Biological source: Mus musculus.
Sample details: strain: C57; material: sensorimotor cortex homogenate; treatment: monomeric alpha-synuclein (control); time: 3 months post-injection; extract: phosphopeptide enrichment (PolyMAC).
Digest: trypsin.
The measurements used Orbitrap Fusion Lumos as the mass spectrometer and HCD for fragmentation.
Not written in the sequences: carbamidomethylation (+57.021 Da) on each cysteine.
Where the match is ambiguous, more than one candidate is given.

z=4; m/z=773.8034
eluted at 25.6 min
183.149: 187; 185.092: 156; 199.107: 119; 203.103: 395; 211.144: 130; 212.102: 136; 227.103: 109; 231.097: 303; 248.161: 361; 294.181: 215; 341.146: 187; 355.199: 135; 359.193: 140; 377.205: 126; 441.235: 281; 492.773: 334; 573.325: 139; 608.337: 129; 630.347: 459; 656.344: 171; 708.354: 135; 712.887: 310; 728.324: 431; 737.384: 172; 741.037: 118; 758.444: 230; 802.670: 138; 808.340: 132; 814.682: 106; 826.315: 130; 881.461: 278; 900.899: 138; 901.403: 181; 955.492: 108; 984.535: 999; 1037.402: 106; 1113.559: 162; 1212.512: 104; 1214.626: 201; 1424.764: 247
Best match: EMQDKAES(+79.97)ESDGQAEET(+79.97)ADPQSLHSGR
Match probability: 0.25
Could also be: EMQDKAES(+79.97)ES(+79.97)DGQAEETADPQSLHSGR 0.20; EMQDKAESES(+79.97)DGQAEET(+79.97)ADPQSLHSGR 0.15; anything else 0.40
These differ only in where the modification sits.
Measured neutral mass: 3091.184 Da
Ion assignments, assuming the first: 656.34 y6; 881.46 y8; 441.24 y8²⁺